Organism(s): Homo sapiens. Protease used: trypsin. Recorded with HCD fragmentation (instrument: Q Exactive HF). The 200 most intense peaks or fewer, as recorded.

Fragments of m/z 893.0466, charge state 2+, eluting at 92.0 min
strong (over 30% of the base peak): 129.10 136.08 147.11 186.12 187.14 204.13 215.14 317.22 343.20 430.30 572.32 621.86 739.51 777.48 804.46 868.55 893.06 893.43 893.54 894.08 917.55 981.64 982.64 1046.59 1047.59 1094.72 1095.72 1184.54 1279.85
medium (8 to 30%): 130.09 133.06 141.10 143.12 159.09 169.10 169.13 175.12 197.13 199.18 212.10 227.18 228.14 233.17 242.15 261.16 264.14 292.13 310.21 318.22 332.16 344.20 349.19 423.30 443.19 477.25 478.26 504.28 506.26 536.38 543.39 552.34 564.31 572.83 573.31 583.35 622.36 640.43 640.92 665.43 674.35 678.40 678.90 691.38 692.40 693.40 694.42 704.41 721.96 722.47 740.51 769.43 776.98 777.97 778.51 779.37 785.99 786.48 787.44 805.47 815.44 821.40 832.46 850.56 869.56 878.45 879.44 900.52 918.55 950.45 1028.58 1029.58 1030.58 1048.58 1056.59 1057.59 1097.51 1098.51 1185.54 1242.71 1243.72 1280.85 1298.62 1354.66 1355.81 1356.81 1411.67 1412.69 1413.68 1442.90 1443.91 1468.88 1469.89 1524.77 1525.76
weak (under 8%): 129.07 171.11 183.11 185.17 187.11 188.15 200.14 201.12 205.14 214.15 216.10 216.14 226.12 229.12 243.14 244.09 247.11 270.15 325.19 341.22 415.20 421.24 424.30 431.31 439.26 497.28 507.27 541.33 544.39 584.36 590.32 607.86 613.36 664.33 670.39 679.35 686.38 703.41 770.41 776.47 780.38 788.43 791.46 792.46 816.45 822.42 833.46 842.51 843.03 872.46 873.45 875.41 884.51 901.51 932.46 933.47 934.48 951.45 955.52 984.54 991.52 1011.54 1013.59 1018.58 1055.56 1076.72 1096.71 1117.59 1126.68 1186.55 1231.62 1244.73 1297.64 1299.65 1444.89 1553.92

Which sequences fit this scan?
TLQYK(cam)LLEPVLLLGK (90%)

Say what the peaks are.
* 129.10 = y1-H2O
* 130.09 = y1-NH3
* 136.08 = imm Y
* 143.12 = int LG-CO
* 147.11 = y1
* 171.11 = int LG
* 186.12 = y2-H2O
* 187.11 = y2-NH3
* 187.14 = a2
* 188.15 = a2 isotope
* 197.13 = b2-H2O
* 199.18 = int LL-CO
* 204.13 = y2
* 205.14 = y2 isotope
* 214.15 = int LQ-CO
* 215.14 = b2
* 216.14 = b2 isotope
* 227.18 = int LL
* 242.15 = int LQ
* 243.14 = int LE
* 264.14 = int QY-CO
* 292.13 = int QY
* 310.21 = int PVL
* 317.22 = y3
* 318.22 = y3 isotope
* 325.19 = b3-H2O
* 343.20 = b3
* 344.20 = b3 isotope
* 349.19 = int YK(cam)
* 423.30 = int PVLL
* 424.30 = int PVLL isotope
* 430.30 = y4
* 431.31 = y4 isotope
* 439.26 = int LEPV
* 477.25 = int QYK(cam)
* 478.26 = a4
* 506.26 = b4
* 507.27 = b4 isotope
* 536.38 = int PVLLL
* 543.39 = y5
* 544.39 = y5 isotope
* 572.32 = b9^2
* 572.83 = b9^2 isotope
* 621.86 = b10^2
* 622.36 = b10^2 isotope
* 640.43 = y11^2
* 640.92 = y11^2 isotope
* 674.35 = b5-NH3
* 678.40 = b11^2
* 678.90 = b11^2 isotope
* 691.38 = b5
* 721.96 = y12^2
* 739.51 = y7
* 740.51 = y7 isotope
* 776.47 = a6
* 776.98 = y13-H2O^2
* 777.48 = y13-NH3^2
* 777.97 = y13-NH3^2 isotope
* 785.99 = y13^2
* 787.44 = b6-NH3
* 804.46 = b6
* 805.47 = b6 isotope
* 868.55 = y8
* 869.56 = y8 isotope
* 900.52 = b7-NH3
* 917.55 = b7
* 918.55 = b7 isotope
* 981.64 = y9
* 982.64 = y9 isotope
* 1028.58 = b8-H2O
* 1046.59 = b8
* 1047.59 = b8 isotope
* 1076.72 = y10-H2O
* 1094.72 = y10
* 1095.72 = y10 isotope
* 1242.71 = b10
* 1243.72 = b10 isotope
* 1244.73 = b10 2nd isotope
* 1279.85 = y11
* 1280.85 = y11 isotope
* 1355.81 = b11
* 1356.81 = b11 isotope
* 1442.90 = y12
* 1443.91 = y12 isotope
* 1468.88 = b12
* 1469.89 = b12 isotope

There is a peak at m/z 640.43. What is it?
Assignment for m/z 640.43: y11^2, i.e. the last 11 residues (KLLEPVLLLGK), charge 2+.

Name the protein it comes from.
Small ribosomal subunit protein uS9 (RPS16, P62249), residues 46 to 60.

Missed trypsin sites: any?
Zero.

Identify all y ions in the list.
y1, y2, y3, y4, y5, y7, y8, y9, y10, y11, y12 and y13.